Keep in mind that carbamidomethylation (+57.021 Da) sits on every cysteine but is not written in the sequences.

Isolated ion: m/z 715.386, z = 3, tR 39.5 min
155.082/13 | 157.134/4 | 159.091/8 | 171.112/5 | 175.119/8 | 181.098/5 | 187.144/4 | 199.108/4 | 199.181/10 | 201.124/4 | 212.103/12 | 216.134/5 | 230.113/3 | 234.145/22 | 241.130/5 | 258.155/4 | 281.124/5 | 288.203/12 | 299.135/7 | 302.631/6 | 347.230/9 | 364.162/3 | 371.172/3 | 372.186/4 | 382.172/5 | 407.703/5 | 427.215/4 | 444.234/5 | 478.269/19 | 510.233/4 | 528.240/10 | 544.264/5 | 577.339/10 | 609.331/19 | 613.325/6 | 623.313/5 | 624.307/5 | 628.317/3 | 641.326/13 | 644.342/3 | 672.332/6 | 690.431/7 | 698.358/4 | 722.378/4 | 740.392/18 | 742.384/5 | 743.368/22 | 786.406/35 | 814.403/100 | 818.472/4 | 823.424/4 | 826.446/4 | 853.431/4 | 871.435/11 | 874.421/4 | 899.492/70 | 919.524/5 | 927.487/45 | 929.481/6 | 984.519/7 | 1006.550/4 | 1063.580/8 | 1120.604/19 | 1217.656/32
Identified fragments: 234.15 = y2, 347.23 = y3, 478.27 = y4, 577.34 = y5, 818.47 = y7, 919.52 = y8, 1006.55 = y9, 1063.58 = y10, 1120.60 = y11, 1217.66 = y12, 609.33 = y12 2+, 258.16 = b2, 444.23 = b3, 672.33 = b5, 743.37 = b6, 372.19 = b6 2+, 814.40 = b7, 407.70 = b7 2+, 927.49 = b8, 216.13 = y2-H2O, 241.13 = b2-NH3, 427.22 = b3-NH3, 786.41 = a7, 899.49 = a8, 155.08 = PG internal, 201.12 = LS internal, 212.10 = PGG internal, 230.11 = TQ internal, 299.14 = PGGS internal, 371.17 = PMAA internal, 528.24 = PGGSTQ internal, 159.09 = imm. W
Putative peptide: TRWPMAAIPGGSTQLVMLSK, 0.99
Modifications: none; Chemical formula: C95H158N26O26S2; Share of listed intensity explained: 73%; Protein match: Microtubule associated protein 1S (EmuJ_000346700, A0A068XZZ3); Location: 176-195; Species: Echinococcus multilocularis

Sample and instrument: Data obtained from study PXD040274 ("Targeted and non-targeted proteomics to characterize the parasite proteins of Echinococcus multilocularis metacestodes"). Taxonomy: Echinococcus multilocularis. Enzyme used for proteolysis: trypsin. Fragmentation = HCD.